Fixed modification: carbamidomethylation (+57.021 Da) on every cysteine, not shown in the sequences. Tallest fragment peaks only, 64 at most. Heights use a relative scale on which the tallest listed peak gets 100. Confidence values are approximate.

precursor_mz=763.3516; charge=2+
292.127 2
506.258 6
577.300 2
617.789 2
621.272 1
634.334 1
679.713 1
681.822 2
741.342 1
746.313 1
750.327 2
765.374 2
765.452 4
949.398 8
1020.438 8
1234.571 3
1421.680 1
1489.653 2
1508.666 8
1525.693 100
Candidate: YQK[+86.0368]AAEEANMER [weak]
Observed mass: 1524.689 Da
Annotation:
ion	m/z
y8+	949.398
y9+	1020.438
y10+	1234.571
y10++	617.789
y11++	681.822
b2+	292.127
b3+	506.258
b4+	577.300
parent+	1525.693

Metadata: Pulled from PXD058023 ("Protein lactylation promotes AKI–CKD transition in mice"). The sample was obtained from Mus musculus. Sample details: material: kidney. Peptides were generated by digestion with trypsin. What were the spectra measured on? timsTOF Pro. Fragments with a clear isotope pattern were recalculated as singly charged ions.